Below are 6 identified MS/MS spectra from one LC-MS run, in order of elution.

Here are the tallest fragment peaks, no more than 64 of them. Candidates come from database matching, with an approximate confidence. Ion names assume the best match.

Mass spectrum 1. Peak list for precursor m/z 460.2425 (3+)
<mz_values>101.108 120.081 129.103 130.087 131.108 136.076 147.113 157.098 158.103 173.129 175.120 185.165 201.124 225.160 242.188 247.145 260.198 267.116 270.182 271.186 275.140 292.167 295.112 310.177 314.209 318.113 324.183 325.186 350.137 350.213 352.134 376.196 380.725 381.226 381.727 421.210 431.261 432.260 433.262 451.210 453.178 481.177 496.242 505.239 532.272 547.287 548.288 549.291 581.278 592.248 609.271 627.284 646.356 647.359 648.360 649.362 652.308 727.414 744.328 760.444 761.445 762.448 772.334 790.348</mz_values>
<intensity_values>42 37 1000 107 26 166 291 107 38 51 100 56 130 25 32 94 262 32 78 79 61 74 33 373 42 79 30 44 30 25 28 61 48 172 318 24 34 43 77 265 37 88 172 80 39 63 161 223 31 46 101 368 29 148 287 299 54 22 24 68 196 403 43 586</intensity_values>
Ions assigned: 129.103 -> b2²⁺, 175.120 -> y1, 505.239 -> y5, 376.196 -> y4, 652.308 -> y6, 101.108 -> a1, 120.081 -> immonium F, 727.414 -> b7
Rank 1: KKEAGNVFEGGSR - 90%
Precursor error: +4.1 ppm
From protein: Adenine specific DNA methyltransferase, putative (DVU_2175, Q72A22)
Position in protein: 1107-1119
Residues the ladder does not order: E3-V7, G10-S12

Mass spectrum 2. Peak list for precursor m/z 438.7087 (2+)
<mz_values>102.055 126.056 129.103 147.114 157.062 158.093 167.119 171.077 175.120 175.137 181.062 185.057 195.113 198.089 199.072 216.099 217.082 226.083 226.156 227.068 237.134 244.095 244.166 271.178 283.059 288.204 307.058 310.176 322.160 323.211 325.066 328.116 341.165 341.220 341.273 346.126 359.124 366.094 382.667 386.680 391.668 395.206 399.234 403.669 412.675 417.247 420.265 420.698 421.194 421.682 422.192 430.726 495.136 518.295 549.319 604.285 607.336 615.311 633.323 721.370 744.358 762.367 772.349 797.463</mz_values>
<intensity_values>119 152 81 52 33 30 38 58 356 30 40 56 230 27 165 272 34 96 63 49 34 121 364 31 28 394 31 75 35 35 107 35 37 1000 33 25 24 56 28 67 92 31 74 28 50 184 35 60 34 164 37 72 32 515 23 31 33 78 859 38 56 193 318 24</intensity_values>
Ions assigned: 633.323 -> y5, 518.295 -> y4, 288.204 -> y2, 175.120 -> y1, 216.099 -> a2, 762.367 -> y6, 417.247 -> y3, 199.072 -> DT-H2O internal, 244.095 -> b2, 102.055 -> immonium E, 226.083 -> b2-H2O, 615.311 -> y5-H2O, 399.234 -> y3-H2O, 744.358 -> y6-H2O, 227.068 -> b2-NH3, 328.116 -> EDT-H2O internal, 217.082 -> DT internal, 271.178 -> y2-NH3, 158.093 -> y1-NH3, 346.126 -> EDT internal, 359.124 -> b3
Rank 1: NEDTELR - 99%
Precursor error: +5.0 ppm
From protein: Amino acid ABC transporter, periplasmic amino acid-binding protein (DVU_0386, Q72F29)
Position in protein: 216-222
Residues the ladder does not order: none

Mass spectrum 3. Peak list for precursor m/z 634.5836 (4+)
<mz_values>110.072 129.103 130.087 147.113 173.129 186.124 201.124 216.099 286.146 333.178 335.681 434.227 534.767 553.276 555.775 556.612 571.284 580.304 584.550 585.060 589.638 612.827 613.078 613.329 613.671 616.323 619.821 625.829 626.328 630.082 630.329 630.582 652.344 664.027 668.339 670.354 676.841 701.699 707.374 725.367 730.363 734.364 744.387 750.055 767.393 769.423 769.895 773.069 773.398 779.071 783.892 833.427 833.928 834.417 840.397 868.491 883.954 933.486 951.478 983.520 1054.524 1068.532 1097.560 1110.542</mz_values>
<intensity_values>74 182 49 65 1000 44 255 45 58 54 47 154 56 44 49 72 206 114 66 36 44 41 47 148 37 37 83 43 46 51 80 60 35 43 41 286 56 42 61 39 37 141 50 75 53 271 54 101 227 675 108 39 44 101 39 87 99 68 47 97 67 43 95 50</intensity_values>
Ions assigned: 173.129 -> a2, 779.071 -> y20³⁺, 670.354 -> y6, 769.423 -> y7, 201.124 -> b2, 571.284 -> y5, 129.103 -> y1-H2O, 434.227 -> y4, 613.329 -> y11²⁺, 834.417 -> b14²⁺, 883.954 -> b15²⁺, 983.520 -> y9, 1097.560 -> y10, 868.491 -> y8, 630.329 -> prec-NH3⁴⁺, 750.055 -> y19³⁺, 110.072 -> immonium H, 556.612 -> b14³⁺, 933.486 -> b16²⁺, 584.550 -> y20⁴⁺, 147.113 -> y1, 707.374 -> y18³⁺, 630.582 -> prec-NH3⁴⁺ iso1, 286.146 -> y5²⁺, 534.767 -> b9²⁺, 333.178 -> y3, 630.082 -> prec-H2O⁴⁺, 130.087 -> y1-NH3, 613.078 -> y21⁴⁺ iso1, 335.681 -> y6²⁺, 216.099 -> SQ internal, 589.638 -> b15³⁺, 553.276 -> y5-H2O, 1068.532 -> b9, 612.827 -> y21⁴⁺, 652.344 -> y6-H2O
Rank 1: SLSQMLRHDLEKNDVVVHTGEK - 99%
Precursor error: +5.6 ppm
From protein: Pyridine nucleotide-disulfide oxidoreductase (DVU_3212, Q726E1)
Position in protein: 202-223
Residues the ladder does not order: M5-D9, L10-E11, G20-E21

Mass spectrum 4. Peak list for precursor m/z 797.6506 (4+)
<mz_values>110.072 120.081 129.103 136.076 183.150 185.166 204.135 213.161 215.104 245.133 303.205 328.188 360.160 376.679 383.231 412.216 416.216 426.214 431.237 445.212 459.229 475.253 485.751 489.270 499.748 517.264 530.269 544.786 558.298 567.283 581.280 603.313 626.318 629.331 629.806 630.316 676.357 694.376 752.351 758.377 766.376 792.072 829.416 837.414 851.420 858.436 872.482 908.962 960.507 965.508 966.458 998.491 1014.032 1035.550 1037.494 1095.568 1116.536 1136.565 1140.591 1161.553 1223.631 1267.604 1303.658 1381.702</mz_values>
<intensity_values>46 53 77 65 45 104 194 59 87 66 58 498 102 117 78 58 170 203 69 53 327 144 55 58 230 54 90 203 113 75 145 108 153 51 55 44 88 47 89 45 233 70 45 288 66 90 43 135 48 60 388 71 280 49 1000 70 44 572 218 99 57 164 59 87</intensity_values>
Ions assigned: 1014.032 -> y19²⁺, 499.748 -> b9²⁺, 426.214 -> b8²⁺, 204.135 -> y2, 416.216 -> y4, 581.280 -> b10²⁺, 908.962 -> y17²⁺, 376.679 -> b7²⁺, 1161.553 -> b10, 858.436 -> y16²⁺, 752.351 -> b7, 676.357 -> y19³⁺, 129.103 -> y1-H2O, 998.491 -> b9, 1095.568 -> y20²⁺, 851.420 -> b8, 136.076 -> immonium Y, 965.508 -> y18²⁺, 629.806 -> b11²⁺, 517.264 -> y5, 120.081 -> immonium F, 110.072 -> immonium H, 1116.536 -> y10
Rank 1: GATHFTHVFYPLTGLTAEKHDSFLTPDGK - 90%
Precursor error: -1.3 ppm
From protein: Glutamine synthetase, type III (glnN, Q72CM5)
Position in protein: 87-115
Residues the ladder does not order: G1-H7, G14-K19, H20-L24, P26-D27, G28-K29

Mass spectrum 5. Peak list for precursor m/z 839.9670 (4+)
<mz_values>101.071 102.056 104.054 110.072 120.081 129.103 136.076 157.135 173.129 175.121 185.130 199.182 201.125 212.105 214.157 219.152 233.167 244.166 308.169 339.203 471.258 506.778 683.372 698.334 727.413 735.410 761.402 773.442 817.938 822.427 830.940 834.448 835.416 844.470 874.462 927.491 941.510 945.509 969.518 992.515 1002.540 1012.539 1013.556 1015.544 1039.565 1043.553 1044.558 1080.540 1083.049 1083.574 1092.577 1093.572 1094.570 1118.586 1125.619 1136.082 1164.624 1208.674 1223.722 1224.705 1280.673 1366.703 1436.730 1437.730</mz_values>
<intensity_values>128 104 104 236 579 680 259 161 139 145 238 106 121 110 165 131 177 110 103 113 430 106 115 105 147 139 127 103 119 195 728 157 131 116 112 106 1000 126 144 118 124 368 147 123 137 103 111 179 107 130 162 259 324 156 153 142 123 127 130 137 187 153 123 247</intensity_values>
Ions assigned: 941.510 -> y8, 120.081 -> immonium F, 471.258 -> y8²⁺, 1012.539 -> y9, 110.072 -> immonium H, 1125.619 -> y10, 175.121 -> y1, 101.071 -> immonium Q, 1208.674 -> b23²⁺, 761.402 -> b14²⁺, 1164.624 -> b22-NH3²⁺, 1015.544 -> b19-H2O²⁺, 817.938 -> b15²⁺, 844.470 -> y7, 683.372 -> b19³⁺, 506.778 -> y9²⁺, 698.334 -> b6, 102.056 -> immonium E, 308.169 -> b3
Rank 1: AVHFENPDAVVDKVLGKLDIALAPEQLEAVR - 90%
Precursor error: +7.4 ppm
From protein: Helicase, RecD/TraA family (DVU_0895, Q72DN4)
Position in protein: 317-347
Residues the ladder does not order: A1-H3, F4-N6, P7-V14, G16-D19, I20-A21, E25-V30

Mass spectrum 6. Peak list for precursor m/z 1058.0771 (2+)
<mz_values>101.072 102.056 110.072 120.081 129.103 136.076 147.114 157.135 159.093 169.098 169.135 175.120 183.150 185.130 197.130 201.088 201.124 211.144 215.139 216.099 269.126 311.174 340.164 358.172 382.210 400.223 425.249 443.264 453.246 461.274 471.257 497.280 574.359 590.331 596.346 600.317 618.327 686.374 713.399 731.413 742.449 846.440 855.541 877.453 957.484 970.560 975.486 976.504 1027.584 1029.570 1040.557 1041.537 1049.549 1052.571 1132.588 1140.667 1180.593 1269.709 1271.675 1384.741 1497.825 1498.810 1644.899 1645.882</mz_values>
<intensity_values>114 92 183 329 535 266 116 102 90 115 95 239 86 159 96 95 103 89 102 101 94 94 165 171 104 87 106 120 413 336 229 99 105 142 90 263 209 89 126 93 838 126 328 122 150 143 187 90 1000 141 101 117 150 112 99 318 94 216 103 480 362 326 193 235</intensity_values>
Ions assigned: 1027.584 -> y10, 742.449 -> y7, 129.103 -> y1-H2O, 1384.741 -> y13, 453.246 -> b6-H2O, 1497.825 -> y14, 461.274 -> y4, 120.081 -> immonium F, 855.541 -> y8, 1140.667 -> y11, 600.317 -> b7-H2O, 471.257 -> b6, 1269.709 -> y12, 618.327 -> b7, 1644.899 -> y15, 975.486 -> b10, 358.172 -> b5, 340.164 -> b5-H2O, 185.130 -> AL internal, 970.560 -> y9, 590.331 -> a7, 713.399 -> b8-H2O, 846.440 -> b9, 443.264 -> y4-H2O, 147.114 -> y1, 169.098 -> PA internal, 101.072 -> immonium Q, 574.359 -> y5, 201.124 -> LS internal, 215.139 -> TL internal, 157.135 -> AL-CO internal, 216.099 -> SQ internal, 197.130 -> TL-H2O internal, 731.413 -> b8, 102.056 -> immonium E, 596.346 -> PALSQV internal, 211.144 -> LP internal, 400.223 -> ALSQ internal, 183.150 -> LP-CO internal
Rank 1: AAGGTLFLDEIGDLPALSQVK - 99%
Precursor error: +6.5 ppm
From protein: Sigma-54 dependent transcriptional regulator, putative/response regulator (DVU_1156, Q72CX7)
Position in protein: 245-265
Residues the ladder does not order: A1-T5, P15-A16, S18-V20

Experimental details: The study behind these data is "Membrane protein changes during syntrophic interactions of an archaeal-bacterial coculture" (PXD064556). Species listed for the study: Nitratidesulfovibrio vulgaris str. Hildenborough and Methanococcus maripaludis S2. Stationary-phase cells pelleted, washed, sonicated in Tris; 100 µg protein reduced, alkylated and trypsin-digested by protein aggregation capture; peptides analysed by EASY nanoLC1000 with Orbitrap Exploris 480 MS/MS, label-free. Sample conditions: material: whole cells; medium: CCMA medium, anaerobic, 37 °C; time: stationary phase. The protein sample was treated with trypsin for digestion. Run on Orbitrap Exploris 480, fragmented with HCD.